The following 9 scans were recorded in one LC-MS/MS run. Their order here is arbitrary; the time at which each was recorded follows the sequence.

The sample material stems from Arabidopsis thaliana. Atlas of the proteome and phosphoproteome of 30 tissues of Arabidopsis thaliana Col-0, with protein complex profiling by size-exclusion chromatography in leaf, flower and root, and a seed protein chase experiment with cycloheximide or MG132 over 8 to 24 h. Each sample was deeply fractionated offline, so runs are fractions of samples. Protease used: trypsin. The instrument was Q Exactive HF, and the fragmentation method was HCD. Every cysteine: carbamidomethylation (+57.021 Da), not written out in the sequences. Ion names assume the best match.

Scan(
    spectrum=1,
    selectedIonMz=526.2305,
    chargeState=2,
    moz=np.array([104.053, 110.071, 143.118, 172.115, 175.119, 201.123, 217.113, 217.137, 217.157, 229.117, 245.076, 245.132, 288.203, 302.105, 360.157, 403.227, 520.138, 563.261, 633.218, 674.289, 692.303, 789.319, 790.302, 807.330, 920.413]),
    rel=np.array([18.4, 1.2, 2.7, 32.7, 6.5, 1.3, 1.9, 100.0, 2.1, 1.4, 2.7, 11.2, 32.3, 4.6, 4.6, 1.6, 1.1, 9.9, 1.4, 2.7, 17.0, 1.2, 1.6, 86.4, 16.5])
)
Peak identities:
- imm(M), 104.053
- y1, 175.119
- int. ID-CO, 201.123
- a2, 217.137
- int. ID, 229.117
- int. DE, 245.076
- b2, 245.132
- y2, 288.203
- b3, 360.157
- y3, 403.227
- int. DECD, 520.138
- y4, 563.261
- y5-H2O, 674.289
- y5, 692.303
- y6-H2O, 789.319
- y6-NH3, 790.302
- y6, 807.330
- y7, 920.413
Likeliest peptide: MIDECDLR [99%]
Recorded at 48.5 min

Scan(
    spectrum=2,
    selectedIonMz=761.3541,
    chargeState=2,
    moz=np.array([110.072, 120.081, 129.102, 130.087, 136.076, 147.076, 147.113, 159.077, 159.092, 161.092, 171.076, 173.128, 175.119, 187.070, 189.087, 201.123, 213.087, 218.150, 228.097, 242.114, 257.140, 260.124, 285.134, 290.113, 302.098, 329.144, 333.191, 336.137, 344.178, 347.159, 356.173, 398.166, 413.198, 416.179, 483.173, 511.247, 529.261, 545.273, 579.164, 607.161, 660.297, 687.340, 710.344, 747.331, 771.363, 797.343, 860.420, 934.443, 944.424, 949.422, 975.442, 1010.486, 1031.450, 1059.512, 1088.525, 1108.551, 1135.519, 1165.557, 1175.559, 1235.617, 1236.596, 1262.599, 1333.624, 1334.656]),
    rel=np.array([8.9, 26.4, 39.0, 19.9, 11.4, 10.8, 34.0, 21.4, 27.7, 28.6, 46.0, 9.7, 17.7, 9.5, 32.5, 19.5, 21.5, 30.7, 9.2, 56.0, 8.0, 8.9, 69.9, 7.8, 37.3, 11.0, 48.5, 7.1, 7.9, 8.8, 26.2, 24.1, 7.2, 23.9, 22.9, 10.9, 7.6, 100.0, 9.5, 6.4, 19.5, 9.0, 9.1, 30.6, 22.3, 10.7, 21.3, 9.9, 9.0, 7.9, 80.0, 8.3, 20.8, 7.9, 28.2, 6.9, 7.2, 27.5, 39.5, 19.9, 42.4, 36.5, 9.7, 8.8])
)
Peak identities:
- y1-H2O, 129.102
- y1-NH3, 130.087
- y1, 147.113
- int. SA, 159.077
- imm(W), 159.092
- a2, 161.092
- b2-H2O, 171.076
- int. SI-CO, 173.128
- b2, 189.087
- int. SI, 201.123
- int. DP, 213.087
- b3-H2O, 242.114
- b3, 260.124
- b4-H2O, 329.144
- y2, 333.191
- b4, 347.159
- b5-H2O, 416.179
- b6-H2O, 529.261
- y4, 545.273
- y5, 660.297
- y6, 747.331
- y7, 860.420
- y8, 975.442
- y9, 1088.525
- y10, 1175.559
- y11, 1262.599
- y12, 1333.624
Likeliest peptide: TSASSIDLSDPDWK [99%]
Recorded at 71.8 min

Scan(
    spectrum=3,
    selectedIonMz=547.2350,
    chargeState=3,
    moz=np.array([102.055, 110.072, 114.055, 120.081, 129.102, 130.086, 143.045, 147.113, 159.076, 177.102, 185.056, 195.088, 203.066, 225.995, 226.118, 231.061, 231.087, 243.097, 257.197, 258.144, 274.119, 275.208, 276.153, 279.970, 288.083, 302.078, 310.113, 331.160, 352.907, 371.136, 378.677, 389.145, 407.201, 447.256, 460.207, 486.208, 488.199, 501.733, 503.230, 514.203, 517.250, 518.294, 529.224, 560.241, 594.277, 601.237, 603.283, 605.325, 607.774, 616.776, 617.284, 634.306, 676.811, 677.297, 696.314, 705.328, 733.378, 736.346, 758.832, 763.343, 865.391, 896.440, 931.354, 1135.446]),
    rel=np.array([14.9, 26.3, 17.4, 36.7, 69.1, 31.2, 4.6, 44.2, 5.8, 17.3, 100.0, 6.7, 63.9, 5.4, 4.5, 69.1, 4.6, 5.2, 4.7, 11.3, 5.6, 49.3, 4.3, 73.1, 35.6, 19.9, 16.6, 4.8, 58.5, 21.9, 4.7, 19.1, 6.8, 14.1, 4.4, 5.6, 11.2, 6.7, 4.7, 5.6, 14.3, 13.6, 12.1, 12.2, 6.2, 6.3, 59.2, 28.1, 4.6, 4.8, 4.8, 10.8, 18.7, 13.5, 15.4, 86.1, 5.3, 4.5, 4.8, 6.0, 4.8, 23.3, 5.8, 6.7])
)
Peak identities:
- imm(H), 110.072
- imm(F), 120.081
- y1-H2O, 129.102
- y1-NH3, 130.086
- y1, 147.113
- int. SA, 159.076
- int. GH, 195.088
- a2, 203.066
- b2, 231.061
- y2-H2O, 257.197
- y2, 275.208
- b3, 288.083
- int. DGH, 310.113
- y4, 447.256
- int. GHYQ, 486.208
- y9 2+, 517.250
- y5, 518.294
- y11-H2O 2+, 594.277
- y11 2+, 603.283
- y6, 605.325
- y12 2+, 676.811
- y13-H2O 2+, 696.314
- y13 2+, 705.328
- y7, 733.378
- y8, 896.440
Likeliest peptide: DDGFDGHYQSAGDKK [99%]
Recorded at 28.6 min

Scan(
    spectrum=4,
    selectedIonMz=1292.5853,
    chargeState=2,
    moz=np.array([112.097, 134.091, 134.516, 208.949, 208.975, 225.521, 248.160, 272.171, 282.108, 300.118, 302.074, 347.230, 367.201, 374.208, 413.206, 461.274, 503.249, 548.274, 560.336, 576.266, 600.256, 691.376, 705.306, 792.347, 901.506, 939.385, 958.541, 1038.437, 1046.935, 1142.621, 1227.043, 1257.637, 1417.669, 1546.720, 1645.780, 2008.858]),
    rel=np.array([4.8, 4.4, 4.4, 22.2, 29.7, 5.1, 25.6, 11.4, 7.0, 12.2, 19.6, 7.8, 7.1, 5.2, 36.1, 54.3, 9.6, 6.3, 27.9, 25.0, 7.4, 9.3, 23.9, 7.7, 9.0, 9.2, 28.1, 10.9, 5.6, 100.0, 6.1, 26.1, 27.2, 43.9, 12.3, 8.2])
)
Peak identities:
- y2, 248.160
- b3-H2O, 282.108
- b3, 300.118
- y3, 347.230
- int. PIY, 374.208
- b4, 413.206
- y4, 461.274
- int. PIYE, 503.249
- a5, 548.274
- y5, 560.336
- b5, 576.266
- y6, 691.376
- b6, 705.306
- b7, 792.347
- y8, 901.506
- b8, 939.385
- y9, 958.541
- b9, 1038.437
- y11, 1142.621
- y12, 1257.637
- y13, 1417.669
- y14, 1546.720
- y15, 1645.780
Likeliest peptide: DSPIYESM(ox)VECDPSGPLMVNVTK [99%]
Recorded at 84.2 min

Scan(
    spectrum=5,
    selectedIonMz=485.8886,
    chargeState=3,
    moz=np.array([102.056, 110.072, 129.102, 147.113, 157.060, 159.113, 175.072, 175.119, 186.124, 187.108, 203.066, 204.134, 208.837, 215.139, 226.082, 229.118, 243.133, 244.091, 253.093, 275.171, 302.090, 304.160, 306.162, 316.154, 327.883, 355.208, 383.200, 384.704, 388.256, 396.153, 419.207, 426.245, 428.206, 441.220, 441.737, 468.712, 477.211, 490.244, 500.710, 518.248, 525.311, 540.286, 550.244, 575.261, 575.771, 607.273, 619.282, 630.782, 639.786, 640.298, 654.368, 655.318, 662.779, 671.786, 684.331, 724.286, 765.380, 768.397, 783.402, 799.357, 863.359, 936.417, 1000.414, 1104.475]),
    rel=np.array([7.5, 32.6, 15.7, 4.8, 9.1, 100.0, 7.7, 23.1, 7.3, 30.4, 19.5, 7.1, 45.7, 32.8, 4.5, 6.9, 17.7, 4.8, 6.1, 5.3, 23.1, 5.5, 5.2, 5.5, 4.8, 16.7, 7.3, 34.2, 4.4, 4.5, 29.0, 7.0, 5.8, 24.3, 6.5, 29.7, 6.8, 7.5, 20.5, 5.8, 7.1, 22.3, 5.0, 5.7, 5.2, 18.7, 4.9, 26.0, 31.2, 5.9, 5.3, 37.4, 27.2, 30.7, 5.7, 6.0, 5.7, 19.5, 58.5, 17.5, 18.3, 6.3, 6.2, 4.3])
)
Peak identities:
- imm(E), 102.056
- imm(H), 110.072
- y1, 175.119
- a2, 215.139
- b2, 243.133
- y3-CH4SO, 355.208
- y3, 419.207
- y4-CH4SO, 426.245
- y8-CH4SO 2+, 468.712
- y4, 490.244
- y8 2+, 500.710
- y9-CH4SO 2+, 518.248
- y9 2+, 550.244
- y10 2+, 607.273
- y5, 619.282
- y11-CH4SO 2+, 639.786
- y11-H2O 2+, 662.779
- y11 2+, 671.786
- y6-CH4SO, 684.331
- y7-CH4SO, 799.357
- y7, 863.359
- y8-CH4SO, 936.417
- y8, 1000.414
Likeliest peptide: IENVHDEEAPM(ox)R [99%]
Recorded at 25.2 min

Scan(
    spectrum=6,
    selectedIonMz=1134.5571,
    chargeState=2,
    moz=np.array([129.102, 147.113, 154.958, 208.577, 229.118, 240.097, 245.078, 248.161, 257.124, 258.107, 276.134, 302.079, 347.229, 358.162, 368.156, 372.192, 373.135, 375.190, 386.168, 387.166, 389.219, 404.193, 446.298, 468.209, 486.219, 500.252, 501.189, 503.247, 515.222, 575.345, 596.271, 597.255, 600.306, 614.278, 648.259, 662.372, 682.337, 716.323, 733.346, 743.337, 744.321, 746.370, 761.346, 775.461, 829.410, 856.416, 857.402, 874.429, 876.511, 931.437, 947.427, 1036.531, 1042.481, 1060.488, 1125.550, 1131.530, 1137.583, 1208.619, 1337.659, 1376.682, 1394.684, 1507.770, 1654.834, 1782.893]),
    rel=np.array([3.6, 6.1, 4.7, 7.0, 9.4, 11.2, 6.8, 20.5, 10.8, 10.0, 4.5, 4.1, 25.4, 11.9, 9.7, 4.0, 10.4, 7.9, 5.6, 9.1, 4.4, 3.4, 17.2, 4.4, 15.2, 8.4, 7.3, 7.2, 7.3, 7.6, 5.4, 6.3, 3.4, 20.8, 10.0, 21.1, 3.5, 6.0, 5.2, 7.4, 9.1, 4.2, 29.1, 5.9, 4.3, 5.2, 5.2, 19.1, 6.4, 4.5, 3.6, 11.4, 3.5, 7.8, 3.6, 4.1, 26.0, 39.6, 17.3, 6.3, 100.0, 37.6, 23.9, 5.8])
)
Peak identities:
- y1-H2O, 129.102
- y1, 147.113
- b2, 229.118
- int. EQ-H2O, 240.097
- int. DE, 245.078
- y2, 248.161
- int. QQ, 257.124
- int. EQ, 258.107
- int. QF, 276.134
- y3, 347.229
- b3, 358.162
- int. EQQ-H2O, 368.156
- int. DEQ, 373.135
- int. EQQ, 386.168
- int. QFL, 389.219
- int. QQF, 404.193
- y4, 446.298
- b4-H2O, 468.209
- b4, 486.219
- y5, 575.345
- b5-H2O, 596.271
- b5-NH3, 597.255
- b5, 614.278
- y6, 662.372
- b6-H2O, 743.337
- b6-NH3, 744.321
- b6, 761.346
- y7, 775.461
- b7-H2O, 856.416
- b7-NH3, 857.402
- b7, 874.429
- y8, 876.511
- y9, 1036.531
- b9-H2O, 1042.481
- b9, 1060.488
- precursor-H2O 2+, 1125.550
- b10, 1131.530
- y10, 1137.583
- y11, 1208.619
- y12, 1337.659
- y13-H2O, 1376.682
- y13, 1394.684
- y14, 1507.770
- y15, 1654.834
- y16, 1782.893
Likeliest peptide: LDEQQFLGEATCTLSEVVTK [99%]
Recorded at 116.8 min

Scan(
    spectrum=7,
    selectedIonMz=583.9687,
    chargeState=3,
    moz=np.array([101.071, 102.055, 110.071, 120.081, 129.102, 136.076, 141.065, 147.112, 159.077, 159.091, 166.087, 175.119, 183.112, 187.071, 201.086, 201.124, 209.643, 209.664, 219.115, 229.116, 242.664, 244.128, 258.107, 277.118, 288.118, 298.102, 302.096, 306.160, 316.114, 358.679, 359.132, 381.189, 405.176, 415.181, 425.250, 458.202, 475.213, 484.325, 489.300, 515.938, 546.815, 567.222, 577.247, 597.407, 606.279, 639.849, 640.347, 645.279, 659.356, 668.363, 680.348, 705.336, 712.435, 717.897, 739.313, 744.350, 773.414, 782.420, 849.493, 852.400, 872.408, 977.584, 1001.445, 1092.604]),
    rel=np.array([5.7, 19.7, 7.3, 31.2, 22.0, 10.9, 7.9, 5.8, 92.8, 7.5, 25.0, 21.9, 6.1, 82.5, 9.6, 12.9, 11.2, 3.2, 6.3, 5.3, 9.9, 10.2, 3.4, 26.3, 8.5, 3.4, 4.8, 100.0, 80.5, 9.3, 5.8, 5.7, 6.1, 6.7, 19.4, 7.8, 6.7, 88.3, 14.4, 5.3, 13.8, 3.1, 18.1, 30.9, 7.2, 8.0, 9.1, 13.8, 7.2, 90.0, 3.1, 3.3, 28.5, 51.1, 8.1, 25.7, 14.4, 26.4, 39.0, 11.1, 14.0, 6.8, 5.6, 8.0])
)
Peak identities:
- imm(E), 102.055
- imm(H), 110.071
- a2, 159.077
- imm(W), 159.091
- y1, 175.119
- b2, 187.071
- int. AE, 201.086
- int. EV-CO, 201.124
- int. EV, 229.116
- y4 2+, 242.664
- int. DK, 244.128
- a3, 288.118
- b3-H2O, 298.102
- b3, 316.114
- int. GWD, 359.132
- int. DKH, 381.189
- b4, 415.181
- y7 2+, 425.250
- int. VGWD, 458.202
- y4, 484.325
- y8 2+, 489.300
- y9 2+, 546.815
- b10 2+, 577.247
- y5, 597.407
- y10 2+, 639.849
- y10 2+ isotope, 640.347
- y11-H2O 2+, 659.356
- y11 2+, 668.363
- y6, 712.435
- y12 2+, 717.897
- y13-H2O 2+, 773.414
- y13 2+, 782.420
- y7, 849.493
- y8, 977.584
- y9, 1092.604
Likeliest peptide: DAEVGWDKHDIPVLR [99%]
Recorded at 72.7 min

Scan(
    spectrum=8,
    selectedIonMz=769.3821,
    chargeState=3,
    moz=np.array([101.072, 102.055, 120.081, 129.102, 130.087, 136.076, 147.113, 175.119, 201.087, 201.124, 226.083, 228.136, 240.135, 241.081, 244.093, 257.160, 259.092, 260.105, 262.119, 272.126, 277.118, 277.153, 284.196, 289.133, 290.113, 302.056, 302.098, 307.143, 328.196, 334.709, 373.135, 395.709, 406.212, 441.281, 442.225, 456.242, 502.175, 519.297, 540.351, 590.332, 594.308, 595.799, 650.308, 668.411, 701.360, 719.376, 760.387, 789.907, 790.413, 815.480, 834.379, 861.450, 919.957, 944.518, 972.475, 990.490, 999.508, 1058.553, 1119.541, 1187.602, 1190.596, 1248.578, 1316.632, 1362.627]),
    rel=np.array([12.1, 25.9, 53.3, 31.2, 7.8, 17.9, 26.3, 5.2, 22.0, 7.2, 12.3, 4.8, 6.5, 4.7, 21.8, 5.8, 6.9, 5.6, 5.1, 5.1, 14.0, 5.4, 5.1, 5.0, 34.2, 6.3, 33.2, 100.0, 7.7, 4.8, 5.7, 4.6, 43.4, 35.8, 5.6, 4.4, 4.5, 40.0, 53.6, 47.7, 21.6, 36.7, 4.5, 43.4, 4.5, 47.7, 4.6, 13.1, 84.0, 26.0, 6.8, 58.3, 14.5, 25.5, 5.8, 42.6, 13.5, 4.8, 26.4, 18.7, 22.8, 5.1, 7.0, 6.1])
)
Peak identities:
- imm(Q), 101.072
- imm(E), 102.055
- b2-H2O 2+, 120.081
- y1-H2O, 129.102
- y1-NH3, 130.087
- y1, 147.113
- int. EA, 201.087
- int. EN-H2O, 226.083
- int. VQ, 228.136
- b2-NH3, 240.135
- int. EE-H2O, 241.081
- int. EN, 244.093
- b2, 257.160
- int. EE, 259.092
- int. VC, 260.105
- int. EAA, 272.126
- int. FE, 277.118
- int. ALV, 284.196
- y2-H2O, 289.133
- y2-NH3, 290.113
- y2, 307.143
- b3, 328.196
- b6 2+, 334.709
- int. ENE, 373.135
- y7 2+, 395.709
- y3, 406.212
- b4, 441.281
- int. ENEE, 502.175
- y4, 519.297
- b5, 540.351
- y5, 590.332
- b10 2+, 594.308
- b11-NH3 2+, 650.308
- b6, 668.411
- y6-H2O, 701.360
- y6, 719.376
- y7, 790.413
- b7, 815.480
- y8, 861.450
- b8, 944.518
- y9-H2O, 972.475
- y9, 990.490
- b9, 1058.553
- y10, 1119.541
- b10, 1187.602
- y11, 1248.578
- b11, 1316.632
- y12, 1362.627
Likeliest peptide: KQALVQFENEEEAAEALVCK [99%]
Recorded at 88.8 min

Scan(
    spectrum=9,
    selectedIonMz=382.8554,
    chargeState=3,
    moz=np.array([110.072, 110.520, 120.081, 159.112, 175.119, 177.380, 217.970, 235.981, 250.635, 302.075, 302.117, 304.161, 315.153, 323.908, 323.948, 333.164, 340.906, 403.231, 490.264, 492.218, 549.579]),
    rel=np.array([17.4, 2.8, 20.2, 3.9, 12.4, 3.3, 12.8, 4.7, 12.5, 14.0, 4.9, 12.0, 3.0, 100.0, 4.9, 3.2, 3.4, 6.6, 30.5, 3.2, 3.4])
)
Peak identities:
- imm(H), 110.072
- imm(F), 120.081
- y1, 175.119
- y2, 304.161
- y3, 403.231
- y4, 490.264
Likeliest peptide: HKDFESVER [98%]
Recorded at 23.8 min